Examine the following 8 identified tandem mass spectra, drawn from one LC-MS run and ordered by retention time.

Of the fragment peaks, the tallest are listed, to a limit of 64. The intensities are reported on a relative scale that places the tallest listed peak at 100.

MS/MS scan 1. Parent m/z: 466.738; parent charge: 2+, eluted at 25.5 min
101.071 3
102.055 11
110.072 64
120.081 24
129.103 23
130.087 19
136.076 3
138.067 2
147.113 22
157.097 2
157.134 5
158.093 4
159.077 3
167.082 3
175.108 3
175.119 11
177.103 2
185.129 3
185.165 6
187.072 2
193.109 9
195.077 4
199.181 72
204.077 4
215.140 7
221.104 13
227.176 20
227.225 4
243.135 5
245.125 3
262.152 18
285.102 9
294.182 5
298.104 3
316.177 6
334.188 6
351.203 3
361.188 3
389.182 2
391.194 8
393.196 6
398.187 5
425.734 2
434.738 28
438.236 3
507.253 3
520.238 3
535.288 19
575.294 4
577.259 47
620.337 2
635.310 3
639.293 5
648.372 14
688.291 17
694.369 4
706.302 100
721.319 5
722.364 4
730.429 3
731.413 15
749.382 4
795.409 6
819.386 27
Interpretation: HM[Oxidation]LPSGFK, 99%
Calculated mass: 931.4586 Da
Stretches of unproven order: none
Peaks accounted for: [(147.113, "y1+"), (294.182, "y2+"), (351.203, "y3+"), (438.236, "y4+"), (535.288, "y5+"), (648.372, "y6+"), (795.409, "y7+"), (285.102, "b2+"), (398.187, "b3+"), (639.293, "b6+"), (129.103, "y1-H2O+"), (130.087, "y1-NH3+"), (316.177, "y6-NH3++"), (731.413, "y7-CH4SO+"), (221.104, "b2-CH4SO+"), (334.188, "b3-CH4SO+"), (575.294, "b6-CH4SO+"), (722.364, "b7-CH4SO+"), (434.738, "p-CH4SO++"), (389.182, "int(PSGF)"), (110.072, "Imm-H"), (120.081, "Imm-F")]
Further peaks fit a co-eluting peptide: LLEGEESR, 2+, precursor 466.74. Ions: y1+ 175.119, b2+ 227.176, y2+ 262.152, y3+ 391.194, y4+ 520.238, y5+ 577.259, y6+ 706.302, y7+ 819.386

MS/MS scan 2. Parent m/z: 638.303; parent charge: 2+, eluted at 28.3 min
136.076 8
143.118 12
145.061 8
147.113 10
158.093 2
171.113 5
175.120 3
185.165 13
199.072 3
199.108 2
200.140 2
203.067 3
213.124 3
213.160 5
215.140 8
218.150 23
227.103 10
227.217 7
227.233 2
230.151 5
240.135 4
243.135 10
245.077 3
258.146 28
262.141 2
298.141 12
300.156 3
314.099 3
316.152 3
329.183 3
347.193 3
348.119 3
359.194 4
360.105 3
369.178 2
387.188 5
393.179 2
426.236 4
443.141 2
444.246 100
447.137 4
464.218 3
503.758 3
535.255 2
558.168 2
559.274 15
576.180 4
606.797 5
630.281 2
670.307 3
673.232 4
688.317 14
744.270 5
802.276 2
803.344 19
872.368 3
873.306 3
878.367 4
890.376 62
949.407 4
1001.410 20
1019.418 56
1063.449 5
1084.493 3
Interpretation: VLNANNDAAMDK, 90%
Calculated mass: 1274.5925 Da
Stretches of unproven order: V1-L2, N5-D7
Peaks accounted for: [(147.113, "y1+"), (262.141, "y2+"), (393.179, "y3+"), (464.218, "y4+"), (535.255, "y5+"), (878.367, "y8+"), (949.407, "y9+"), (1063.449, "y10+"), (213.160, "b2+"), (185.165, "a2+")]

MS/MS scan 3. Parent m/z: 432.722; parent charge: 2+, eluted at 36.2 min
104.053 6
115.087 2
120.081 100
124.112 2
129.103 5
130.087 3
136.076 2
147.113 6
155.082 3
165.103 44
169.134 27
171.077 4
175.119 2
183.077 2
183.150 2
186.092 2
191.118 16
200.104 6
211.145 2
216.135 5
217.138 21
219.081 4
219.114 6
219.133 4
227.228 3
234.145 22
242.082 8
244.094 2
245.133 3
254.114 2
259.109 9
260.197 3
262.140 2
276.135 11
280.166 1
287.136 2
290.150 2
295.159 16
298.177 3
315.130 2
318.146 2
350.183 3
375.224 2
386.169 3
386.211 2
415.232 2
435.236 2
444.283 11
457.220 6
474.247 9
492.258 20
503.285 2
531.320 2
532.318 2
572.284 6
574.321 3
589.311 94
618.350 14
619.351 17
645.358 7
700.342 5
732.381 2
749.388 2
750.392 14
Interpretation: FQPGYRP, 95%
Calculated mass: 863.4290 Da
Stretches of unproven order: F1-Q2, Y5-P7
Peaks accounted for: [(435.236, "y3+"), (492.258, "y4+"), (589.311, "y5+"), (295.159, "y5++"), (276.135, "b2+"), (474.247, "y4-H2O+"), (572.284, "y5-NH3+"), (700.342, "y6-NH3+"), (259.109, "b2-NH3+"), (155.082, "int(PG)"), (318.146, "int(PGY)"), (120.081, "Imm-F"), (136.076, "Imm-Y")]
Further peaks fit a co-eluting peptide: AFAAGADIK, 2+, precursor 432.24. Ions: y1+ 147.113, b2+ 219.114, y2+ 260.197, b3+ 290.150, y3+ 375.224, y5+ 503.285, y6+ 574.321, y7+ 645.358

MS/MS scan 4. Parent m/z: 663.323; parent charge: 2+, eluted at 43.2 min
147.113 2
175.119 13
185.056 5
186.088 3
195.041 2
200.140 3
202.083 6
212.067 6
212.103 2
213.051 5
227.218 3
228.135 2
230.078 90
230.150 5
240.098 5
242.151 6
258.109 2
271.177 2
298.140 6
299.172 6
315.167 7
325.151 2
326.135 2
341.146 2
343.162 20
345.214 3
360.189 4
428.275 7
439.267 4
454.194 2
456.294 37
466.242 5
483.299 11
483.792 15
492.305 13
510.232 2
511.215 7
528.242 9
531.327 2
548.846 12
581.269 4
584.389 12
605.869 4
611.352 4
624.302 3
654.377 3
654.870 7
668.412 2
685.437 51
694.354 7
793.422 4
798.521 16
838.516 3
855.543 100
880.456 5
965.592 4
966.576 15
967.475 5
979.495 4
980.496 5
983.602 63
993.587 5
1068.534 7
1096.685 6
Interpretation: EQTSSVIDYQR, 90%
Calculated mass: 1324.6259 Da
Stretches of unproven order: E1-Q2, T3-S4, Y9-Q10
Peaks accounted for: [(175.119, "y1+"), (466.242, "y3+"), (581.269, "y4+"), (694.354, "y5+"), (793.422, "y6+"), (880.456, "y7+"), (1068.534, "y9+"), (258.109, "b2+"), (240.098, "b2-H2O+"), (341.146, "b3-H2O+")]

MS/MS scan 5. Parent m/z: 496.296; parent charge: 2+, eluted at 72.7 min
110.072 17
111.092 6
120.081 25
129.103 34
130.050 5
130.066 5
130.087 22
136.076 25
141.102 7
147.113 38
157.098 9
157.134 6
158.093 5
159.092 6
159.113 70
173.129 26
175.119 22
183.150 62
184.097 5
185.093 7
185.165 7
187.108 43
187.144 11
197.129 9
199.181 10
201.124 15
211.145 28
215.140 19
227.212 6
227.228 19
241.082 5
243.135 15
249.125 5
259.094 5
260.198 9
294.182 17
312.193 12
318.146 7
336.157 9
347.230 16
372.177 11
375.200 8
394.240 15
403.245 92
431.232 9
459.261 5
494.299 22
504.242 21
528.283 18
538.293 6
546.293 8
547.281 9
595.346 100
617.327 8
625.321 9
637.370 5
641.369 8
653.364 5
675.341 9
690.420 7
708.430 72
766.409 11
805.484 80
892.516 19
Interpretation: VSPLTFSIK, 99%
Calculated mass: 990.5750 Da
Stretches of unproven order: none
Peaks accounted for: [(147.113, "y1+"), (260.198, "y2+"), (347.230, "y3+"), (494.299, "y4+"), (595.346, "y5+"), (708.430, "y6+"), (805.484, "y7+"), (403.245, "y7++"), (892.516, "y8+"), (187.108, "b2+"), (129.103, "y1-H2O+"), (130.087, "y1-NH3+"), (690.420, "y6-H2O+"), (394.240, "y7-H2O++"), (159.113, "a2+"), (157.098, "int(SP-CO)"), (173.129, "int(SI-CO)"), (183.150, "int(PL-CO)"), (185.093, "int(SP)"), (187.144, "int(LT-CO)"), (197.129, "int(LT-H2O)"), (201.124, "int(SI)"), (211.145, "int(PL)"), (215.140, "int(LT)"), (249.125, "int(TF)"), (294.182, "int(PLT-H2O)"), (312.193, "int(PLT)"), (318.146, "int(TFS-H2O)"), (336.157, "int(TFS)"), (459.261, "int(PLTF)"), (546.293, "int(PLTFS)"), (120.081, "Imm-F")]

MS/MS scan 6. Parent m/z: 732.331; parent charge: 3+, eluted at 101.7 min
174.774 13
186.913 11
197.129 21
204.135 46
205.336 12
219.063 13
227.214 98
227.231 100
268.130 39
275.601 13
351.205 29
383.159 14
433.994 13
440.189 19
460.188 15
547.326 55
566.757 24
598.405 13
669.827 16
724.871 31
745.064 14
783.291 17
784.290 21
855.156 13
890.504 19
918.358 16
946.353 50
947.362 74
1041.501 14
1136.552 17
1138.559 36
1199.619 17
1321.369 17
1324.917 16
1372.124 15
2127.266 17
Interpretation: SVDDHDNYIPC[+45.9877]TLEPVFGK, 90%
Peaks accounted for: [(204.135, "y2+"), (351.205, "y3+"), (547.326, "y5+"), (890.504, "y8+"), (1136.552, "y10+"), (783.291, "b7+"), (946.353, "b8+"), (918.358, "a8+")]

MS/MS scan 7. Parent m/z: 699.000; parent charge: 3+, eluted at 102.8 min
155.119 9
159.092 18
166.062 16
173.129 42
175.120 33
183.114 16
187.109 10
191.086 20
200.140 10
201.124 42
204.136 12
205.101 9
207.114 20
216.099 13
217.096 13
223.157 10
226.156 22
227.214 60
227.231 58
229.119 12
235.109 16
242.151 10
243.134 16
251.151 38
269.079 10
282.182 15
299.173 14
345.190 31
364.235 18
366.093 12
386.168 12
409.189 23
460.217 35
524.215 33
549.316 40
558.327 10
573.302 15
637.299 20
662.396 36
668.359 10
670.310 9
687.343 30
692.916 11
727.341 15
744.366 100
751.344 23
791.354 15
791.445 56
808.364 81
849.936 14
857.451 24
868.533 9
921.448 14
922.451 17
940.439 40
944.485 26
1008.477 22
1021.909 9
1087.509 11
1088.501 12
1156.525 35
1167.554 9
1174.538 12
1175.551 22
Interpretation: IHLGQLEC[+45.9877]FSLGNLDSM[+15.9949]R, 90%
Peaks accounted for: [(175.120, "y1+"), (409.189, "y3+"), (524.215, "y4+"), (637.299, "y5+"), (751.344, "y6+"), (808.364, "y7+"), (921.448, "y8+"), (1008.477, "y9+"), (251.151, "b2+"), (364.235, "b3+"), (549.316, "b5+"), (662.396, "b6+"), (791.445, "b7+"), (940.439, "b8+"), (1087.509, "b9+"), (1174.538, "b10+"), (345.190, "y3-CH4SO+"), (460.217, "y4-CH4SO+"), (573.302, "y5-CH4SO+"), (687.343, "y6-CH4SO+"), (744.366, "y7-CH4SO+"), (857.451, "y8-CH4SO+"), (944.485, "y9-CH4SO+"), (1156.525, "b10-H2O+"), (223.157, "a2+"), (299.173, "int(LGQ)")]

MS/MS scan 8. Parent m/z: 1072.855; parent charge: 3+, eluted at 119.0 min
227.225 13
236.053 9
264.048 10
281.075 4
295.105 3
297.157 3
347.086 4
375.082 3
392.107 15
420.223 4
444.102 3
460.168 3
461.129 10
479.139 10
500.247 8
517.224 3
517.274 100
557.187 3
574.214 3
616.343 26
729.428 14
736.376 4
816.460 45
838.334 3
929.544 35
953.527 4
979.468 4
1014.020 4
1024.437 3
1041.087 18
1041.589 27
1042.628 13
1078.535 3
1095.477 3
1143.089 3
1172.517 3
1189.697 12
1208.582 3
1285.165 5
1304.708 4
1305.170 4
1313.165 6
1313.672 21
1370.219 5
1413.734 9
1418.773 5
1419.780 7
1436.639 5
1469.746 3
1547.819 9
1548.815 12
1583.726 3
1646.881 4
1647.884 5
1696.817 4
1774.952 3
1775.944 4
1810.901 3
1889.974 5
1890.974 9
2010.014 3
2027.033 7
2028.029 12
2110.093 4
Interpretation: NC[+45.9877]QSLGGNLASVHDQVENDFLLSLVPGSTR, 90%
Peaks accounted for: [(420.223, "y4+"), (517.274, "y5+"), (616.343, "y6+"), (729.428, "y7+"), (816.460, "y8+"), (929.544, "y9+"), (1042.628, "y10+"), (1189.697, "y11+"), (1418.773, "y13+"), (1547.819, "y14+"), (1646.881, "y15+"), (1774.952, "y16+"), (1889.974, "y17+"), (2027.033, "y18+"), (1014.020, "y18++"), (1313.165, "y25++"), (264.048, "b2+"), (392.107, "b3+"), (479.139, "b4+"), (500.247, "y5-NH3+"), (2010.014, "y18-NH3+"), (375.082, "b3-NH3+"), (461.129, "b4-H2O+"), (574.214, "b5-H2O+"), (1172.517, "b12-H2O+"), (236.053, "a2+"), (1419.780, "y13+ 13C"), (1548.815, "y14+ 13C"), (1647.884, "y15+ 13C"), (1775.944, "y16+ 13C"), (1890.974, "y17+ 13C"), (2028.029, "y18+ 13C")]

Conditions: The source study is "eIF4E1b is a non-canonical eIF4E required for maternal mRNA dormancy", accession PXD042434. Sample from Danio rerio. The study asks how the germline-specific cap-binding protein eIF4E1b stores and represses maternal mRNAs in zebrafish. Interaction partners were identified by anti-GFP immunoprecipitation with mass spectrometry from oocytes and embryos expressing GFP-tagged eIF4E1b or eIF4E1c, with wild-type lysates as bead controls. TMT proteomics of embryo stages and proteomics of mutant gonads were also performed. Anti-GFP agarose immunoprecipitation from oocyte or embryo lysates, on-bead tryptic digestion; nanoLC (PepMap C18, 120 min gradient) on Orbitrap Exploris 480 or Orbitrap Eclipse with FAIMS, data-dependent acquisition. Digestion: trypsin. The method of fragmentation was HCD.